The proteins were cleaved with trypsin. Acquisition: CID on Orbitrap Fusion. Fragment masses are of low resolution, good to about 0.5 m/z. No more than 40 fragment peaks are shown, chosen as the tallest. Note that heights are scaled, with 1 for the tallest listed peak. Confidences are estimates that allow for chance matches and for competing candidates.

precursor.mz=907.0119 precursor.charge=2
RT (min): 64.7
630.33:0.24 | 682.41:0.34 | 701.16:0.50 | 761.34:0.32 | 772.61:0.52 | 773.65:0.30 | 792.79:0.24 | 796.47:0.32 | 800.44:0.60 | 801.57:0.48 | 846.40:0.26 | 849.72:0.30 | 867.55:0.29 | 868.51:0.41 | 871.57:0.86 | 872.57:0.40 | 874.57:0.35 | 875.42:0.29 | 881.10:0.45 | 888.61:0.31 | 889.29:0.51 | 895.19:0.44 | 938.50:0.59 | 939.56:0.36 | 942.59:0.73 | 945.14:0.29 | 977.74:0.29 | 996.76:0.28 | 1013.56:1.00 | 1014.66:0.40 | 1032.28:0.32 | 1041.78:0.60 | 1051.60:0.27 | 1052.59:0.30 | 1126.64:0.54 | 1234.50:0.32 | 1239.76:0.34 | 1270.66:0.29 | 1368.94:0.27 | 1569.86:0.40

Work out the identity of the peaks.
630.33 = y6; 772.61 = y8; 871.57 = y9; 942.59 = y10; 1013.56 = y11; 1126.64 = y12; 1239.76 = y13; 1368.94 = y14; 800.44 = b7; 1270.66 = b13; 1569.86 = b16; 773.65 = y8 M+1; 872.57 = y9 M+1; 1014.66 = y11 M+1

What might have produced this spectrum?
#1 MNKAELIAAVAASADLPK (99%)

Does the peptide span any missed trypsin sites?
The chain stayed uncut after K3, which makes 1.

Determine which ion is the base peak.
mz=1013.56; ion=y11; description=the last 11 residues (AAVAASADLPK), charge 1+